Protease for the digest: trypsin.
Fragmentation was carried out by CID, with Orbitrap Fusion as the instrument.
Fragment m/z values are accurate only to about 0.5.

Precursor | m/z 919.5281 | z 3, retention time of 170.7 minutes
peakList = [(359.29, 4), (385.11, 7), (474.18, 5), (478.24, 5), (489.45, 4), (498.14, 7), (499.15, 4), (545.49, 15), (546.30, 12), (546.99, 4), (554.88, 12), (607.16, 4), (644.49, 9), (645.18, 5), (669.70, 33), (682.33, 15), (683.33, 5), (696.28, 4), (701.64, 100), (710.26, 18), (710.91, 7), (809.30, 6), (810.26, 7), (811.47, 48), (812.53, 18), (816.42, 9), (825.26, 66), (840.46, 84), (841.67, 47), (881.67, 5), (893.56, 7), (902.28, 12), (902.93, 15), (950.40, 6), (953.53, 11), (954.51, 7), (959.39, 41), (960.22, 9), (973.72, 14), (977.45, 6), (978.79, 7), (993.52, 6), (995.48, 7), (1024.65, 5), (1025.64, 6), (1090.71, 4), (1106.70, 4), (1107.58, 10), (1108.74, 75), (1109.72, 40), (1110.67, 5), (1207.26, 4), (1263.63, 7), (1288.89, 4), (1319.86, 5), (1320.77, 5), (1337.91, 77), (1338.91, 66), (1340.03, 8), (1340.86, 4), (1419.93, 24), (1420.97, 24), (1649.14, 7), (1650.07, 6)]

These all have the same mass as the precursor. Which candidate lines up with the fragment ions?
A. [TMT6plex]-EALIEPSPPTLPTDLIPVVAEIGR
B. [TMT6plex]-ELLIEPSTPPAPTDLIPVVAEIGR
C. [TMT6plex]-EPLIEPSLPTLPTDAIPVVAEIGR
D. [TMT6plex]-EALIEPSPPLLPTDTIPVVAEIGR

Option C: [TMT6plex]-EPLIEPSLPTLPTDAIPVVAEIGR. In terms of matched b and y ions, the counts are 7 for A, 6 for B, 18 for C and 7 for D.

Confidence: very strong
Annotation: 840.46 (y8), 1337.91 (y13), 1108.74 (b8), 1338.91 (y13 iso1), 825.26 (y16++), 811.47 (b5), 959.39 (b16++), 1109.72 (b8 iso1), 669.70 (y13++), 1420.97 (b11 iso1), 1419.93 (b11), 812.53 (b5 iso1), 902.93 (b15++), 682.33 (b4), 545.49 (y5), 973.72 (y19++), 554.88 (b8++), 953.53 (y9), 816.42 (y16-H2O++ or y16-NH3++), 644.49 (y6), 954.51 (y9 iso1), 995.48 (b7), 1649.14 (y16), 893.56 (b15-H2O++), 1650.07 (y16 iso1), 1024.65 (y10), 1320.77 (y13-NH3), 683.33 (b4 iso1), 474.18 (y4), 1319.86 (y13-H2O), 881.67 (y17++), 1106.70 (b19++), 1090.71 (b8-H2O), 1288.89 (b10-H2O), 359.29 (b1)